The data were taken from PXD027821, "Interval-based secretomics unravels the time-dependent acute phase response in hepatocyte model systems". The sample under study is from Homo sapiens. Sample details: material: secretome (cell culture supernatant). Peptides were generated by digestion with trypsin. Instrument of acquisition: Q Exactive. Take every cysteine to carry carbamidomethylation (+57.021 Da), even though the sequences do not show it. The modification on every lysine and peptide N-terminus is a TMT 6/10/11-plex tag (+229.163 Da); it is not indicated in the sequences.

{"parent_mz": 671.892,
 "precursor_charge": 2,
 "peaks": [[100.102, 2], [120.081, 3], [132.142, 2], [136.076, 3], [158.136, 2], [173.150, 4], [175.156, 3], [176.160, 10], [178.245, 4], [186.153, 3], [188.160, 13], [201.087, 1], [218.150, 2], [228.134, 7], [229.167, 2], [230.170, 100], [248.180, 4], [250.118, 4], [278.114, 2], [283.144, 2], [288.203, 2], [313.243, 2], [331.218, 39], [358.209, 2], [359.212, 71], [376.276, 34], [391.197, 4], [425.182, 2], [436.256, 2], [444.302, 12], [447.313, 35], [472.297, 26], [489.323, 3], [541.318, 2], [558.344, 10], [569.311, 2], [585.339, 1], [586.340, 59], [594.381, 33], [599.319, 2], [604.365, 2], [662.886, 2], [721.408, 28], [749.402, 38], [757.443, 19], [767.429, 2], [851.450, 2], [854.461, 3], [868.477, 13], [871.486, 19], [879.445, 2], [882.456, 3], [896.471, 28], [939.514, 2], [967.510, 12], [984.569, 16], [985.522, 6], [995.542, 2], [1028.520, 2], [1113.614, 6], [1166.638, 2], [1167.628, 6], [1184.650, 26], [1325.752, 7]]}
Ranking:
1. ELNYFAK: 0.99
Calculated monoisotopic mass: 1341.7698 Da | Backbone bonds with an ion: 6 of 6 | Measured neutral mass: 1341.769 Da | Stretches of unproven order: none
Identified fragments: F immonium 120.081, Y immonium 136.076, internal LN 228.134, intact tag 230.170, internal NY-CO 250.118, internal NY 278.114, a_1 331.218, b_1 359.212, y_1 376.276, internal LNY 391.197, internal NYF 425.182, a_2 444.302, y_2 447.313, b_2 472.297, a_3 558.344, b_3-NH3 569.311, b_3 586.340, y_3 594.381, parent-H2O^2+ 662.886, a_4 721.408, b_4 749.402, y_4 757.443, y_5-NH3 854.461, a_5 868.477, y_5 871.486, b_5-NH3 879.445, b_5 896.471, a_6 939.514, b_6 967.510, y_6 984.569